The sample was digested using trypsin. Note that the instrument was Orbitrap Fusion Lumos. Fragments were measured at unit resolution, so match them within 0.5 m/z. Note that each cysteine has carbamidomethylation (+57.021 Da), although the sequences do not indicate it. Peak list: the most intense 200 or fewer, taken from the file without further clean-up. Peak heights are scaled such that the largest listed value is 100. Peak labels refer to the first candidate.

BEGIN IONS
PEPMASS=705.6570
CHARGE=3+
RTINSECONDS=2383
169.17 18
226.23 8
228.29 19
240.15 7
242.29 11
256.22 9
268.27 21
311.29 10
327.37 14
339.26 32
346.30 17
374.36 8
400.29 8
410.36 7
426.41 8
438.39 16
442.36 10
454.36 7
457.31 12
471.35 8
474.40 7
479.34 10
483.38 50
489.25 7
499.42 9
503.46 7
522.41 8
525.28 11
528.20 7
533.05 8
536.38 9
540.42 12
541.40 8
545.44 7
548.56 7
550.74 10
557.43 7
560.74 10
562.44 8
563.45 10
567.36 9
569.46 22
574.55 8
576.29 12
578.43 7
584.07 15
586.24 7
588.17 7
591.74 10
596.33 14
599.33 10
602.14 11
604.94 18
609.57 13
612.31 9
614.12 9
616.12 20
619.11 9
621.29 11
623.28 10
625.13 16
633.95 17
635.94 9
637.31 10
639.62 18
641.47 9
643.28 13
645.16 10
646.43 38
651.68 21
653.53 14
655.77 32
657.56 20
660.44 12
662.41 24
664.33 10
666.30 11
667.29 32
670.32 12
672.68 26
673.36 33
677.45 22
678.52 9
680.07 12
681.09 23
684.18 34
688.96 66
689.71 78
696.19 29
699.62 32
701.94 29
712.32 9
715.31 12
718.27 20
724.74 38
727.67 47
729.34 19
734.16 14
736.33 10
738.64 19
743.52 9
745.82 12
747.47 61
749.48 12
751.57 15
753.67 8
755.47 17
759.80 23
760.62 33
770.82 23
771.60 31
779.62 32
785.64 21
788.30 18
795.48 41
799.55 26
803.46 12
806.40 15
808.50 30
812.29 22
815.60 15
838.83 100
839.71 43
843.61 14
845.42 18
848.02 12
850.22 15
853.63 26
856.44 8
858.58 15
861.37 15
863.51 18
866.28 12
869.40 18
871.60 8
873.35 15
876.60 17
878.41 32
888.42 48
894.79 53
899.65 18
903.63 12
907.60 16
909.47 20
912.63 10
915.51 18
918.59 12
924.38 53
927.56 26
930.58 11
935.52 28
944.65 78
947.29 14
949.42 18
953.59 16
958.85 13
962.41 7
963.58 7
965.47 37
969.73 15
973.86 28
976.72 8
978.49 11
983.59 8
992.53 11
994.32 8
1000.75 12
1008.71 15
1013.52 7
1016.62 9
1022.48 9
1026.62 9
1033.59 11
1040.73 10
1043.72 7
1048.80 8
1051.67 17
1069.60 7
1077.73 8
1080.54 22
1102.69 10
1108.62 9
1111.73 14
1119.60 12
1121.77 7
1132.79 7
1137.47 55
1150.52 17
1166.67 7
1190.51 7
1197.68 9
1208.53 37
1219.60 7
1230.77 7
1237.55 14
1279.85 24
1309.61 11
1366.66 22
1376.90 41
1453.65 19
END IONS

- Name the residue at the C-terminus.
  That is arginine (R).

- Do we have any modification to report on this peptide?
  The answer is no.

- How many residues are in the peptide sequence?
  Number of residues: 20.

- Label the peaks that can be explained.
  228.29: b(2); 327.37: b(3); 346.30: y(3); 442.36: b(4); 454.36: b(9)++; 483.38: y(4) or y(8)++; 499.42: b(5); 569.46: y(10)++; 604.94: y(11)++; 646.43: y(5); 655.77: y(12)++; 662.41: b(6); 684.18: y(13)++; 699.62: parent-H2O+++; 727.67: y(14)++; 729.34: y(6)-H2O; 747.47: y(6); 749.48: b(7); 806.40: b(8); 861.37: y(7)-NH3; 878.41: y(7); 894.79: y(17)++; 944.65: y(18)++; 965.47: y(8); 978.49: b(10); 1008.71: y(19)++; 1080.54: y(9); 1137.47: y(10); 1150.52: b(12); 1190.51: y(11)-H2O; 1208.53: y(11); 1219.60: b(13)-H2O; 1237.55: b(13); 1309.61: y(12); 1366.66: y(13); 1453.65: y(14)

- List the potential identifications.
  VKVDGYSGTAGDSMTYHNGR (near certain)

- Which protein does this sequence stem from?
  Tenascin isoform X3 (TNC, A0ABM5F5I1), residues 2074 to 2093.

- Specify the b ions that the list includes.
  b2, b3, b4, b5, b6, b7, b8, b9, b10, b12 and b13.

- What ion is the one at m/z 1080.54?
  m/z 1080.54 is assigned as y(9), that is, the last 9 residues (DSMTYHNGR), charge 1+.

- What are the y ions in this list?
  y3, y5, y6, y7, y8, y9, y10, y11, y12, y13, y14, y17, y18 and y19.